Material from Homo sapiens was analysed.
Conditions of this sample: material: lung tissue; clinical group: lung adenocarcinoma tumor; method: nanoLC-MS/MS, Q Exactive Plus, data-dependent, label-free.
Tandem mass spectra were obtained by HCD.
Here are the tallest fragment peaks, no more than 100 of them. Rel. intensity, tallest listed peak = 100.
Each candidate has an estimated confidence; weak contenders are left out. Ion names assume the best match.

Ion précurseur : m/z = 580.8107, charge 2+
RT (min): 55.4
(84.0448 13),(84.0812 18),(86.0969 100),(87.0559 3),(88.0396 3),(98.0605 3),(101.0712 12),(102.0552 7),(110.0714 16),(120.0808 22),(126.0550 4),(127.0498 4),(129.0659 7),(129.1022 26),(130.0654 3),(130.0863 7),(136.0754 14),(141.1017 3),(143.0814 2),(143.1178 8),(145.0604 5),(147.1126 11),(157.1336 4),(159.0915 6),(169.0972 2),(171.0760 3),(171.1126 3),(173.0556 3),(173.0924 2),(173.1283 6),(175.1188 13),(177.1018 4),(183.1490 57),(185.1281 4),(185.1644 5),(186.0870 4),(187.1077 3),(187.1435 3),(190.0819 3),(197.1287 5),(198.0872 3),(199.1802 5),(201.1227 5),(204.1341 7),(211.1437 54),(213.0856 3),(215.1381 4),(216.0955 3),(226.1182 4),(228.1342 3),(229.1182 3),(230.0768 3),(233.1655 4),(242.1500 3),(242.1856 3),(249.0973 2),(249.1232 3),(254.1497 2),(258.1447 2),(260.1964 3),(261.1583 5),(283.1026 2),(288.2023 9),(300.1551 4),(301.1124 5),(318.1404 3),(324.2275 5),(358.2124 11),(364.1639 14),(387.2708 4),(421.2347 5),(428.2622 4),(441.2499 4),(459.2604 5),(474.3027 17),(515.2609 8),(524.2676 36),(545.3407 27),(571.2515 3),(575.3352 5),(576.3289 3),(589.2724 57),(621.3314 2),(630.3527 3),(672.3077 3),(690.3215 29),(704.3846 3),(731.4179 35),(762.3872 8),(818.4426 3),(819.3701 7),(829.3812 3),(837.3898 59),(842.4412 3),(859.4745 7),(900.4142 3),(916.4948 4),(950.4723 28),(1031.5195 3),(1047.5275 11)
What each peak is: 84.0448 imm(Q-NH3), 84.0812 imm(K-NH3), 86.0969 imm(L/I), 101.0712 imm(Q), 120.0808 imm(F), 129.1022 y1-H2O, 130.0863 y1-NH3, 147.1126 y1, 183.1490 a2, 187.1077 y2-NH3, 204.1341 y2, 211.1437 b2, 226.1182 int. PQ, 233.1655 int. LF-CO, 249.1232 int. FT, 261.1583 int. LF, 324.2275 b3, 358.2124 int. PLF, 364.1639 y3, 459.2604 int. PLFT, 515.2609 y9-H2O 2+, 524.2676 y9 2+, 589.2724 y5, 672.3077 y6-H2O, 690.3215 y6, 837.3898 y7, 950.4723 y8, 1047.5275 y9
Best match: IPLFTPQC(cam)GK
Assignment confidence: 0.99
Formula: C53H85N13O14S
Calculated monoisotopic mass: 1159.6060 Da